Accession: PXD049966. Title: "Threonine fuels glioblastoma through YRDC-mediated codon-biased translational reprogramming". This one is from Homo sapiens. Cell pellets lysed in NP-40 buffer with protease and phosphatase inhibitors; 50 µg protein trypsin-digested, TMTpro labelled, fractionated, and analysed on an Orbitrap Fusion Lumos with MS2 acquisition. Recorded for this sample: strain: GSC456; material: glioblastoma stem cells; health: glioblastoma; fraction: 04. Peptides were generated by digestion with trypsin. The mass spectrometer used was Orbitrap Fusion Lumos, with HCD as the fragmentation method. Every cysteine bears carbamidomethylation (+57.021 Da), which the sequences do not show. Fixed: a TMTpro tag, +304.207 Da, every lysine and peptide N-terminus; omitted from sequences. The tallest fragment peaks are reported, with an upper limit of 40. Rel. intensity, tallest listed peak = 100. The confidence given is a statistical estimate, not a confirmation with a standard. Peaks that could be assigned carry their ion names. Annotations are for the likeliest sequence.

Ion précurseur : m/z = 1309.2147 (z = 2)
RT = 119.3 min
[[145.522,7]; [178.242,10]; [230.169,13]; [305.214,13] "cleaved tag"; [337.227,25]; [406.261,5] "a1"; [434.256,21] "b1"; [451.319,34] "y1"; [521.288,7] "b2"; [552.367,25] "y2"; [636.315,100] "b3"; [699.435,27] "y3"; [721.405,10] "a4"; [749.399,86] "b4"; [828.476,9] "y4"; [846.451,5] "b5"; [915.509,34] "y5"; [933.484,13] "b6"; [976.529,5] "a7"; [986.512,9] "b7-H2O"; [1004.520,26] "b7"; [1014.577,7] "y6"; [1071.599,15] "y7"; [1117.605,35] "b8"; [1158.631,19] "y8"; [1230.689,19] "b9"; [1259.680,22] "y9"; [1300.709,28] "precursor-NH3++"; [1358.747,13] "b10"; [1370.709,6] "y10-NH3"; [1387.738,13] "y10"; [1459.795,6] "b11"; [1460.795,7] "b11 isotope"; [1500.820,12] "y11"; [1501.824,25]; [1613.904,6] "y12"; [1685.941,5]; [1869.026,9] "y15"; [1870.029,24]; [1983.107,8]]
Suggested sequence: ESDLPSAILQTSGVSEFTK
Est. probability: 0.99
Calculated mass: 2616.4144 Da; Mass error: +0.2 ppm; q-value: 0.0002; Protein: Cell division cycle 5-like protein (CDC5L, Q99459); Residues: 272-290; Taxon: Homo sapiens; Precursor neutral mass: 2616.415 Da; Stretches of unproven order: none